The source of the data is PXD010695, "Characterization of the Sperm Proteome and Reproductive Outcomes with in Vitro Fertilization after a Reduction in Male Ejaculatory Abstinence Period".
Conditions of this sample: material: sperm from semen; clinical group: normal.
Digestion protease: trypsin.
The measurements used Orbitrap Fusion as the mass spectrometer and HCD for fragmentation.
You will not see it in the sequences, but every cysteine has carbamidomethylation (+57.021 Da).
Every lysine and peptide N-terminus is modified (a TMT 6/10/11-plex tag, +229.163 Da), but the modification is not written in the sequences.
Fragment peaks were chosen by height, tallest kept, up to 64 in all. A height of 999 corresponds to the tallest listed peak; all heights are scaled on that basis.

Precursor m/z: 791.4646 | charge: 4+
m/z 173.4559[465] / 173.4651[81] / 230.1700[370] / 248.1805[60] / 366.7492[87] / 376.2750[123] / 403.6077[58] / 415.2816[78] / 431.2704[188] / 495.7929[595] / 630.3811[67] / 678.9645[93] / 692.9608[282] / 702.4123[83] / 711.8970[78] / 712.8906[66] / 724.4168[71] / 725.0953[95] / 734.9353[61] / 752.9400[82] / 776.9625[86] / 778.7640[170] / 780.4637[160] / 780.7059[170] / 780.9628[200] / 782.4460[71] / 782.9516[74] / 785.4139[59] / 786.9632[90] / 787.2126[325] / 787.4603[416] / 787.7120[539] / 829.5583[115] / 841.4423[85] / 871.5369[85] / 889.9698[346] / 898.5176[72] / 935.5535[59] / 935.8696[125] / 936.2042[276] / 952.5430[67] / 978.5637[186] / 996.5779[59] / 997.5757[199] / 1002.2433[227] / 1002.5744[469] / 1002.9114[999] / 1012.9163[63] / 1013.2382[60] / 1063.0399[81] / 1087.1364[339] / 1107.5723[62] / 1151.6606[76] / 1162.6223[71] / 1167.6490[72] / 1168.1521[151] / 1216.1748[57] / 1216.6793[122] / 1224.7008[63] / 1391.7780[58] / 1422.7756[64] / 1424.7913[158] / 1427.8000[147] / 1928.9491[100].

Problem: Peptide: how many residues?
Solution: It contains 19 residues.

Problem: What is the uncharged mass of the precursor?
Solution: Evaluating 4 × (m/z − 1.00728) gives 3161.829 Da.

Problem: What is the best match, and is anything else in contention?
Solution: ELKPTKPMQFLGDEETVRK, almost certain, 99%

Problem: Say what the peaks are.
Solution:
ion	m/z
intact tag	230.17
y4(2+)	366.75
y1	376.28
b3(2+)	415.28
y5(2+)	431.27
y6(2+)	495.79
b6(2+)	692.96
y10(2+)	711.90
b13(3+)	725.10
y16(3+)	778.76
precursor-H2O(4+)	786.96
precursor-NH3(4+)	787.21
precursor-NH3(4+)+i	787.46
precursor-NH3(4+)+2i	787.71
b3	829.56
y12(2+)	841.44
y13(2+)	889.97
y18(3+)	935.55
b13(2+)	1087.14
b14(2+)	1151.66
y8	1162.62
y16(2+)	1167.65
y16(2+)+i	1168.15
b15(2+)	1216.17
b15(2+)+i	1216.68
y10	1422.78

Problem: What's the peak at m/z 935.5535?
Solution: It is y18(3+) at m/z 935.5535: the last 18 residues (LKPTKPMQFLGDEETVRK), charge 3+.

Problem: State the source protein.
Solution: Phosphoglycerate mutase 2 (PGAM2, P15259), residues 223 to 241.

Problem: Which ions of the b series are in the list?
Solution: b3, b6, b13, b14 and b15.

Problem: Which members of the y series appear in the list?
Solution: y1, y4, y5, y6, y8, y10, y12, y13, y16 and y18.